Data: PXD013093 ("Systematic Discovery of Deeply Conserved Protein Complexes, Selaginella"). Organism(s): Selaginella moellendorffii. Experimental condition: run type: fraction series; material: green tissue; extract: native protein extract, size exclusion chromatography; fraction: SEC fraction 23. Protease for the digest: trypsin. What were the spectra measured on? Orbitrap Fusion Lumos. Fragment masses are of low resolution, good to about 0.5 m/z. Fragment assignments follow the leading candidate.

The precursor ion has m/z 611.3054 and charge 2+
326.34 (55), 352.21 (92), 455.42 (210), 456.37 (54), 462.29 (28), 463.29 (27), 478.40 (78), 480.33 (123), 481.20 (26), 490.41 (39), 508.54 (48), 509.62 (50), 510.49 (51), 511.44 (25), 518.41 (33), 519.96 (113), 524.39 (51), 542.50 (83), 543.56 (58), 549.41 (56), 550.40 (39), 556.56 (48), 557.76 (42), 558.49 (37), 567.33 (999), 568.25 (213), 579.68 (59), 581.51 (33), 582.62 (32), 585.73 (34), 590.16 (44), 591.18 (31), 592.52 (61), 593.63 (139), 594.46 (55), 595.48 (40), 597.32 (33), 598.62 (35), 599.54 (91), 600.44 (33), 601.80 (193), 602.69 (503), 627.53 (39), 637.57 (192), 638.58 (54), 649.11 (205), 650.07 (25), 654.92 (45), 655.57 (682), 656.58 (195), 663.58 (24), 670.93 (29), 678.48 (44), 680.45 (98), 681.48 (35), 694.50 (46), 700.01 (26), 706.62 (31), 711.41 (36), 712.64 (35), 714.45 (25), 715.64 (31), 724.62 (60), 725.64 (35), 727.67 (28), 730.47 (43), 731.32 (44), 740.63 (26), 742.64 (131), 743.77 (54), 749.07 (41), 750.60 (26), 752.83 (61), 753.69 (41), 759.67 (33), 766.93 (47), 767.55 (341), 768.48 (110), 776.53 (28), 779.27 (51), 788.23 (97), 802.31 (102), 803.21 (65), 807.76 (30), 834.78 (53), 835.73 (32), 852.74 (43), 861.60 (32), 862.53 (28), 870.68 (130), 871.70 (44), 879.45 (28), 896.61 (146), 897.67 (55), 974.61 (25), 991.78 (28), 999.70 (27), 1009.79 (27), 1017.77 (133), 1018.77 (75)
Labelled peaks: 352.21 -> y3 +M[Oxidation]DA; 480.33 -> y4 +Q; 567.33 -> y5 +S; 680.45 -> y6 +L; 767.55 -> y7 +S; 896.61 -> y8 +E; 326.34 -> b3 +VLL; 455.42 -> b4 +E; 542.50 -> b5 +S; 655.57 -> b6 +L; 742.64 -> b7 +S; 870.68 -> b8 +Q; 1017.77 -> b9 +M[Oxidation]; 462.29 -> y4-H2O; 549.41 -> y5-H2O; 879.45 -> y8-NH3; 637.57 -> b6-H2O; 724.62 -> b7-H2O; 852.74 -> b8-H2O; 999.70 -> b9-H2O; 602.69 -> precursor-H2O++; 456.37 -> b4 isotope; 481.20 -> y4 isotope; 568.25 -> y5 isotope; 638.58 -> b6-H2O isotope; 656.58 -> b6 isotope; 681.48 -> y6 isotope; 725.64 -> b7-H2O isotope; 743.77 -> b7 isotope; 768.48 -> y7 isotope; 871.70 -> b8 isotope; 897.67 -> y8 isotope; 1018.77 -> b9 isotope
Candidate sequences:
  VLLESLSQM[Oxidation]DA - almost certain
Chemical formula: C51H88N12O20S; Mass error: +0.3 ppm; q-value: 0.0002